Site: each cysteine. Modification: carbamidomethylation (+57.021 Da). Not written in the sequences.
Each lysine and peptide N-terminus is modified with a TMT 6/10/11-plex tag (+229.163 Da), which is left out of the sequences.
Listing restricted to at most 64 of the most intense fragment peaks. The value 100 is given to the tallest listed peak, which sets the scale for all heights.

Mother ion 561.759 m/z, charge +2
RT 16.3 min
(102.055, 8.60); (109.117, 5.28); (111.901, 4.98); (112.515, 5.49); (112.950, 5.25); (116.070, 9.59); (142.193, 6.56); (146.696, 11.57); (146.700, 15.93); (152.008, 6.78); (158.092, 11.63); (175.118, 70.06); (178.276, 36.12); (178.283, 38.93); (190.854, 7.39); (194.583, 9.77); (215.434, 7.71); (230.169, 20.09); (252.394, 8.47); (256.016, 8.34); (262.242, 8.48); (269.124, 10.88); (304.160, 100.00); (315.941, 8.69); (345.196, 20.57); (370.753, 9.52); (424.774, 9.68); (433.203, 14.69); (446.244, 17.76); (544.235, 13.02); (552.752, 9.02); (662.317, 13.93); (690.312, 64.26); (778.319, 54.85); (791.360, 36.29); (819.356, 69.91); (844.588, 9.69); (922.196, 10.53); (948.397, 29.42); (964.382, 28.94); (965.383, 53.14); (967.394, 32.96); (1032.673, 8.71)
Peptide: DTDEEER
Chance of being right: 95%
Modified residues: only the fixed ones; Formula: C41[13C]4H72N11[15N]O21; Calculated mass: 1121.5040 Da; Share of listed intensity explained: 59%; Backbone bonds with an ion: 5 of 6; Precursor neutral mass: 1121.503 Da; Termini: one end was not made by the enzyme; Residues whose order the peaks leave open: D3-E4
Fragment matches:
(102.055, 8.60) (imm. E); (109.117, 5.28) (n/a); (111.901, 4.98) (n/a); (112.515, 5.49) (n/a); (112.950, 5.25) (n/a); (116.070, 9.59) (n/a); (142.193, 6.56) (n/a); (146.696, 11.57) (n/a); (146.700, 15.93) (n/a); (152.008, 6.78) (n/a); (158.092, 11.63) (y1-NH3); (175.118, 70.06) (y1); (178.276, 36.12) (n/a); (178.283, 38.93) (n/a); (190.854, 7.39) (n/a); (194.583, 9.77) (n/a); (215.434, 7.71) (n/a); (230.169, 20.09) (intact tag); (252.394, 8.47) (n/a); (256.016, 8.34) (n/a); (262.242, 8.48) (n/a); (269.124, 10.88) (n/a); (304.160, 100.00) (y2); (315.941, 8.69) (n/a); (345.196, 20.57) (b1); (370.753, 9.52) (n/a); (424.774, 9.68) (n/a); (433.203, 14.69) (y3); (446.244, 17.76) (b2); (544.235, 13.02) (y4-H2O); (552.752, 9.02) (precursor-H2O^2+); (662.317, 13.93) (a4); (690.312, 64.26) (b4); (778.319, 54.85) (y6); (791.360, 36.29) (a5); (819.356, 69.91) (b5); (844.588, 9.69) (n/a); (922.196, 10.53) (n/a); (948.397, 29.42) (b6); (964.382, 28.94) (n/a); (965.383, 53.14) (n/a); (967.394, 32.96) (n/a); (1032.673, 8.71) (n/a)

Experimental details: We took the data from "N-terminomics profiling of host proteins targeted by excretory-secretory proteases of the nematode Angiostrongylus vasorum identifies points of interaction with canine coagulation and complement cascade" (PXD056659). Organisms in this study: Canis lupus familiaris and Angiostrongylus vasorum. Recorded for this sample: material: plasma (citrate); health: healthy; tmt channels: Angiostrongylus vasorum ESP-treated and PBS control, 5 dogs each; extract: post-polymer N-terminal peptides (TAILS). Peptides were generated by digestion with trypsin. The instrument was Orbitrap Fusion Lumos, and the fragmentation method was HCD.